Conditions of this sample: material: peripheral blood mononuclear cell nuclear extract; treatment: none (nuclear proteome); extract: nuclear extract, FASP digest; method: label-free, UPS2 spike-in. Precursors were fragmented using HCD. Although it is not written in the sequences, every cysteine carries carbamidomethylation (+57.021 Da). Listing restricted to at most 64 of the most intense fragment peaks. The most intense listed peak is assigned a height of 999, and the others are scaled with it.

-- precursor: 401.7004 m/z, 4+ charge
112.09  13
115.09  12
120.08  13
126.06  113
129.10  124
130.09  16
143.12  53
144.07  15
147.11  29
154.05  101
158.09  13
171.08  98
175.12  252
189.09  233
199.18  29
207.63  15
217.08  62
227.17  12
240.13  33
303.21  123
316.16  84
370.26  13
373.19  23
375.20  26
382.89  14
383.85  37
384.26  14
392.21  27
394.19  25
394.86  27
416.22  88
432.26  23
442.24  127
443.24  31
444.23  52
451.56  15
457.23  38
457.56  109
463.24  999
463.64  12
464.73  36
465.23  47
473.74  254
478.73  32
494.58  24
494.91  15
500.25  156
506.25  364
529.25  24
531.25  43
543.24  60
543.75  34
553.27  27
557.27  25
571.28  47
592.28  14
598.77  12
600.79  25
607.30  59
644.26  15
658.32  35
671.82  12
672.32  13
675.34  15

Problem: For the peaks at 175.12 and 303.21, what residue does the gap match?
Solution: Here the gap is 128.09, a match for lysine (K) with its residue mass of 128.09.

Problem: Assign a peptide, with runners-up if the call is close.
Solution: {"SEGIRDDRNEEKR": "99%"}

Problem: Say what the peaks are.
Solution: imm(R-NH3) 112.09 | y1-NH3+ 158.09 | y1+ 175.12 | a2+ 189.09 | y3-H2O++ 207.63 | b2+ 217.08 | y2+ 303.21 | y7+++ 316.16 | y6++ 416.22 | y3+ 432.26 | internal-GIRD 442.24 | y10+++ 444.23 | y11+++ 463.24 | y7-H2O++ 464.73 | b8++ 465.23 | y7++ 473.74 | internal-IRDD 500.25 | y12+++ 506.25 | y8++ 531.25 | y9-NH3++ 600.79 | b6+ 658.32 | y5+ 675.34

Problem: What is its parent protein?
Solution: Ezrin (EZR, P15311), residues 505 to 517.

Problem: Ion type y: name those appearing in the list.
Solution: y1, y2, y3, y5, y6, y7, y8, y10, y11 and y12.

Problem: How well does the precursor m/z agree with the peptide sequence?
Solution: Calculation gives m/z 401.7000, hence an error of +0.9 ppm.

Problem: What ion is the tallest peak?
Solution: What appears at m/z 463.24 is y11+++, namely the last 11 residues (GIRDDRNEEKR), charge 3+.